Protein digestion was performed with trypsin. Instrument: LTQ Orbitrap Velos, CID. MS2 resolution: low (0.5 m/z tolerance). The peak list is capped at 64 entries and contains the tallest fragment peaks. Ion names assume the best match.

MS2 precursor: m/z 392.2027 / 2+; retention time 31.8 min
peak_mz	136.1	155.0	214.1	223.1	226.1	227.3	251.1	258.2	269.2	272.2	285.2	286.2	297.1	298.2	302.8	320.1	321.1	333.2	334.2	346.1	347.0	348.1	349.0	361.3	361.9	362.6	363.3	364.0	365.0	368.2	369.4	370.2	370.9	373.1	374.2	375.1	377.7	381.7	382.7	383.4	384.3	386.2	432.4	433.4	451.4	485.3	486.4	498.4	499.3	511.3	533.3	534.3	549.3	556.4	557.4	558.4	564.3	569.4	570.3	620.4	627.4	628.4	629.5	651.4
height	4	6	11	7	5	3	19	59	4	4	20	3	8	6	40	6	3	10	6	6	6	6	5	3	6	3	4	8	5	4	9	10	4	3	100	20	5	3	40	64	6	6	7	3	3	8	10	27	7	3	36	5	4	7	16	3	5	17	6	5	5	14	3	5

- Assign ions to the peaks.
  214.1 (y2-H2O); 223.1 (a2); 251.1 (b2); 333.2 (y3); 383.4 (prec-H2O(2+)); 432.4 (y4); 451.4 (b4); 533.3 (y5); 620.4 (y6)

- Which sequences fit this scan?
  #1 YSTVTGR [fairly high]

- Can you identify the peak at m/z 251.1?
  That's b2 at m/z 251.1, in other words the first 2 residues (YS), charge 1+.

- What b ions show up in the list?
  b2 and b4.

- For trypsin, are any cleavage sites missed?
  No missed cleavages.